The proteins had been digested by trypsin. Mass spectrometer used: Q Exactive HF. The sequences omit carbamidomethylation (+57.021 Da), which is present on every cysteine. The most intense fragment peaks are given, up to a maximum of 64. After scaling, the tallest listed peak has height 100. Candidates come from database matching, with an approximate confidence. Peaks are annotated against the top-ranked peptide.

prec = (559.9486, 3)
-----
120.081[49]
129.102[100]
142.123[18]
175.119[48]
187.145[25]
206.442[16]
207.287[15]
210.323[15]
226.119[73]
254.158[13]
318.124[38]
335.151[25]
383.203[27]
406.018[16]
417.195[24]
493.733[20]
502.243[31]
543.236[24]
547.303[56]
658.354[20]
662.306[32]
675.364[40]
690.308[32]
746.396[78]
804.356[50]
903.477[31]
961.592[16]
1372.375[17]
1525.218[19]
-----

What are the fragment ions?
  175.12 y1 +R
  335.15 y2 +C
  547.30 y4 +LV
  675.36 y5 +Q
  746.40 y6 +A
  254.16 b2 +RP
  383.20 b3 +E
  543.24 b4 +C
  690.31 b5 +F
  804.36 b6 +N
  502.24 b8²⁺ +KA
  318.12 y2-NH3
  417.20 y3-NH3
  493.73 b8-NH3²⁺
  662.31 a5
  120.08 immonium F

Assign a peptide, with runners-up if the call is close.
RPECFNKAQLVCR (99%)